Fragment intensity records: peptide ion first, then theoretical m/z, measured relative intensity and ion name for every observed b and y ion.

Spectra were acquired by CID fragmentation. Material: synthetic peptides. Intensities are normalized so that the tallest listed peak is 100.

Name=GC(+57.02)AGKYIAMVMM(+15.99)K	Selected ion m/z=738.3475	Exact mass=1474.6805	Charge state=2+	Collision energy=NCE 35
# Peak m/z, abundance, ion
294.148, 15, y2
346.118, 8, b4
425.189, 31, y3
474.213, 15, b5
524.257, 23, y4
565.792, 8, y9^2
591.777, 15, b11^2
594.303, 15, y10^2
629.821, 31, y11^2
637.276, 38, b6
655.298, 31, y5
709.837, 100, y12^2
726.335, 54, y6
750.360, 23, b7
821.397, 23, b8
839.419, 38, y7
952.438, 31, b9
1002.482, 85, y8
1051.506, 62, b10
1182.547, 31, b11
1187.599, 15, y10
1258.636, 8, y11
1329.582, 15, b12

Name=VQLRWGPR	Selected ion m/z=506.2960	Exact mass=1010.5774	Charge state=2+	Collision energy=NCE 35
# Peak m/z, abundance, ion
175.119, 11, y1
228.134, 13, b2
272.172, 10, y2
329.193, 7, y3
336.190, 2, y5^2
341.218, 5, b3
392.732, 7, y6^2
419.240, 13, b7^2
456.762, 6, y7^2
497.319, 100, b4
515.273, 19, y4
671.374, 2, y5
683.399, 4, b5
740.420, 9, b6
784.458, 3, y6
837.473, 8, b7

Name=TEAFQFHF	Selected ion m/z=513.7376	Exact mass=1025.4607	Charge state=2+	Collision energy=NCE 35
# Peak m/z, abundance, ion
231.098, 37, b2
302.135, 13, b3
303.145, 5, y2
398.692, 2, y6^2
431.198, 8, b7^2
449.203, 6, b4
450.214, 13, y3
463.214, 2, y7^2
577.262, 3, b5
578.272, 15, y4
724.330, 2, b6
725.341, 27, y5
796.378, 100, y6
861.389, 1, b7
925.420, 2, y7

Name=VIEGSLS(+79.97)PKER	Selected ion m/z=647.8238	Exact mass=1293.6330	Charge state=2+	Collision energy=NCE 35
# Peak m/z, abundance, ion
477.226, 2, y8^2
529.309, 6, y4
541.748, 2, y9^2
598.290, 100, y10^2
599.340, 23, b6
696.308, 2, y5
953.445, 2, y8
1082.488, 1, y9

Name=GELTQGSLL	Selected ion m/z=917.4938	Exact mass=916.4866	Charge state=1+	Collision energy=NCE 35
# Peak m/z, abundance, ion
389.239, 1, y4
401.203, 1, b4
517.298, 11, y5
529.262, 30, b5
586.283, 4, b6
618.346, 18, y6
673.315, 16, b7
731.430, 7, y7
786.399, 100, b8

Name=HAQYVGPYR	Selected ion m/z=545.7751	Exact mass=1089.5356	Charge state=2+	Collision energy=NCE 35
# Peak m/z, abundance, ion
175.119, 2, y1
209.103, 42, b2
337.162, 7, b3
338.182, 2, y2
435.235, 6, y3
477.246, 1, y8^2
492.257, 40, y4
500.225, 12, b4
591.325, 23, y5
599.294, 21, b5
656.315, 5, b6
754.388, 48, y6
882.447, 100, y7
916.431, 5, b8
953.484, 40, y8

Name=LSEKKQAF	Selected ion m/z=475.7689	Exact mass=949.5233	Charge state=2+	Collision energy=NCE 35
# Peak m/z, abundance, ion
166.086, 13, y1
201.123, 14, b2
229.634, 2, b4^2
237.123, 11, y2
293.682, 2, b5^2
311.190, 4, y5^2
330.166, 3, b3
357.711, 3, b6^2
365.182, 3, y3
375.711, 20, y6^2
393.229, 39, b7^2
419.227, 100, y7^2
458.261, 32, b4
493.277, 12, y4
586.356, 12, b5
621.372, 28, y5
714.414, 13, b6
750.414, 26, y6
785.452, 6, b7
837.446, 10, y7

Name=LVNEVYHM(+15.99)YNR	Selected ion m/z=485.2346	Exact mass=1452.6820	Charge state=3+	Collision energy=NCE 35
# Peak m/z, abundance, ion
213.160, 7, b2
450.195, 3, y6^2
499.729, 3, y7^2
564.251, 3, y8^2
621.272, 100, y9^2
670.806, 8, y10^2